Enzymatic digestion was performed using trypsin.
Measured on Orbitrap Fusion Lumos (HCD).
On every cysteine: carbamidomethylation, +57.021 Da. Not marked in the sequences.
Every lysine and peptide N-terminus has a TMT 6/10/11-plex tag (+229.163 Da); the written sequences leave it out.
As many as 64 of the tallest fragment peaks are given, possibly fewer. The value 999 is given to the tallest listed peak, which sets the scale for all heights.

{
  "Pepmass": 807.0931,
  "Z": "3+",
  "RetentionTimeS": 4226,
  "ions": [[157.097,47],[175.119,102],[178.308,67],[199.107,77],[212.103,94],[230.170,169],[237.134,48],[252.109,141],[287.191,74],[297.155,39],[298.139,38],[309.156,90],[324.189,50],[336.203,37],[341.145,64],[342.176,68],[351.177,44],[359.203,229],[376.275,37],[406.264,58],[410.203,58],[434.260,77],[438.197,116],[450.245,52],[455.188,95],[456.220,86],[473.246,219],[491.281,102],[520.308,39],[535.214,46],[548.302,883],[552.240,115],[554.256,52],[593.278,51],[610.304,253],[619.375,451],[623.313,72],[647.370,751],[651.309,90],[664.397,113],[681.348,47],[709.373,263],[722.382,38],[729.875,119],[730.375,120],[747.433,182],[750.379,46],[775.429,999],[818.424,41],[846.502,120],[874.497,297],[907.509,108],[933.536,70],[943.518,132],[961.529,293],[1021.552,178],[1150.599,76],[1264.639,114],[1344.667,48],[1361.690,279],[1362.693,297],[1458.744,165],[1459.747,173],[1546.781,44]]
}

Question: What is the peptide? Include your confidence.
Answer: GFGGVQVSPPNENVVVHNPSR, 99%

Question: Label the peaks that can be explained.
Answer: 157.097 (GV internal), 175.119 (y1), 212.103 (PN internal), 230.170 (intact tag), 237.134 (VH internal), 252.109 (HN internal), 287.191 (b1), 309.156 (PPN internal), 336.203 (VVH internal), 341.145 (PNE internal), 342.176 (y3-NH3), 351.177 (VHN internal), 359.203 (y3), 406.264 (a2), 434.260 (b2), 438.197 (PPNE internal), 450.245 (VVHN internal), 455.188 (PNEN internal), 456.220 (y4-NH3), 473.246 (y4), 491.281 (b3), 520.308 (a4), 548.302 (b4), 552.240 (PPNEN internal), 554.256 (PNENV internal), 593.278 (y5-NH3), 610.304 (y5), 619.375 (a5), 647.370 (b5), 651.309 (PPNENV internal), 681.348 (y12++), 709.373 (y6), 729.875 (y13++), 730.375 (y13++ isotope), 747.433 (a6), 775.429 (b6), 846.502 (a7), 874.497 (b7), 907.509 (y8), 933.536 (a8), 943.518 (b8-H2O), 961.529 (b8), 1021.552 (y9), 1150.599 (y10), 1264.639 (y11), 1344.667 (y12-NH3), 1361.690 (y12), 1362.693 (y12 isotope), 1458.744 (y13), 1459.747 (y13 isotope)

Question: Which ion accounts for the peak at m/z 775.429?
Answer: Ion b6 is the peak at m/z 775.429: the first 6 residues (GFGGVQ), charge 1+.

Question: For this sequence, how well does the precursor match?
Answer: We calculate m/z 807.0942, so the error is -1.3 ppm.

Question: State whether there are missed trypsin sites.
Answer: No, none.

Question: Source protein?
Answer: Pancreatic alpha-amylase 2a5 (Amy2a5, P00688), residues 51 to 71; the same sequence is also encoded elsewhere (other genes: 2).